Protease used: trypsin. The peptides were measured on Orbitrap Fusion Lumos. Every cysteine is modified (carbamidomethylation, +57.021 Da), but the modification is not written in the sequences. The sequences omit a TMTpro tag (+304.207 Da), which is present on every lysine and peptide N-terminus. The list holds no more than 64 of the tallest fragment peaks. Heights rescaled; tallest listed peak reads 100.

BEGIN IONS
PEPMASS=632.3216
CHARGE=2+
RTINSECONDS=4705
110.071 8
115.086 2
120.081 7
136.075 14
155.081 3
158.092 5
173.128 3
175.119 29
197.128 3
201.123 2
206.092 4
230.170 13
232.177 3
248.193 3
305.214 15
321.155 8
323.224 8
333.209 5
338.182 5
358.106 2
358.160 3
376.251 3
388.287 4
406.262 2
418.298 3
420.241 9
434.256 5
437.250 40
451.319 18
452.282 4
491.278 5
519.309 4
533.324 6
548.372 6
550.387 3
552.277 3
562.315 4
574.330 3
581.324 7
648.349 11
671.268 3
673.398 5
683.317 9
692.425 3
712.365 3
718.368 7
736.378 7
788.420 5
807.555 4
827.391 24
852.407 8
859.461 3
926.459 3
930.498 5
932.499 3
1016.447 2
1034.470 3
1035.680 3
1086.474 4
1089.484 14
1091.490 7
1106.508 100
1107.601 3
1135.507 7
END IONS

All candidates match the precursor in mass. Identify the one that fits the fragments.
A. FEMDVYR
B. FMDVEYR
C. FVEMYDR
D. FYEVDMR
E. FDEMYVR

Pick A, FEMDVYR.

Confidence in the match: confident
Peak annotations:
175.12 → y1
338.18 → y2
437.25 → y3
552.28 → y4
683.32 → y5
452.28 → b1
581.32 → b2
712.37 → b3
827.39 → b4
926.46 → b5
158.09 → y1-NH3
321.16 → y2-NH3
120.08 → imm F
136.08 → imm Y
305.21 → tag ion